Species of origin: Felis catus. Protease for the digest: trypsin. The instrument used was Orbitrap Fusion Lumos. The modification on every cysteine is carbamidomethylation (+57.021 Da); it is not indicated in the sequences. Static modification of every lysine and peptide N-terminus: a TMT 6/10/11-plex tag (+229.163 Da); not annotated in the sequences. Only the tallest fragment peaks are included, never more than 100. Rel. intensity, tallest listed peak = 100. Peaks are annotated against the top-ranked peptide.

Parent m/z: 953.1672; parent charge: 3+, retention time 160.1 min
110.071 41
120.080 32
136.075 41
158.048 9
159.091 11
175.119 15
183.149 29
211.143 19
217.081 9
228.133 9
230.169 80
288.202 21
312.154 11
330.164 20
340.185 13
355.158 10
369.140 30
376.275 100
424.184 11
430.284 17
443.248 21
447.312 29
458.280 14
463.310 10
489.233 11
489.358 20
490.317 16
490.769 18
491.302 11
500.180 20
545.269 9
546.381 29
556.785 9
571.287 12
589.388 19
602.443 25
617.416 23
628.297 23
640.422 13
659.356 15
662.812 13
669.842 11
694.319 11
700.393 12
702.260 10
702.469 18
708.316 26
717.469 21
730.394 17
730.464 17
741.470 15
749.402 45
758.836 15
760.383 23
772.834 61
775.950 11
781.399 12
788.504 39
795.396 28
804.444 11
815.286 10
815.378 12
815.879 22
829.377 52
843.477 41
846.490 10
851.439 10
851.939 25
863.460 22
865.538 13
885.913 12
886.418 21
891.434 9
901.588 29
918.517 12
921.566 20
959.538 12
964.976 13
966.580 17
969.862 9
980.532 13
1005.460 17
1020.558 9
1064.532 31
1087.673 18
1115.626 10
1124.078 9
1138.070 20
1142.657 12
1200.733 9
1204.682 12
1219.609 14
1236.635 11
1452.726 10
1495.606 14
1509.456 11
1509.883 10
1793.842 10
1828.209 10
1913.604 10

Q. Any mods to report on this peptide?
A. None to report.

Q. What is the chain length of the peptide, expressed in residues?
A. 20 residues in total.

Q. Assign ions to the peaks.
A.
* 110.071 = imm H
* 159.091 = imm W
* 230.169 = cleaved tag
* 376.275 = y1
* 430.284 = a2
* 458.280 = b2
* 489.358 = y2
* 490.769 = b7^2
* 602.443 = y3
* 628.297 = b9^2
* 659.356 = b4
* 708.316 = b10^2
* 717.469 = y4
* 730.394 = b5
* 772.834 = b11^2
* 788.504 = y5
* 829.377 = b12^2
* 843.477 = b6
* 885.913 = b13^2
* 886.418 = b13^2 isotope
* 901.588 = y6
* 980.532 = b7
* 1087.673 = y7

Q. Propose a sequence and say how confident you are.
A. LDSNALHCDCEILWLADLLK 99%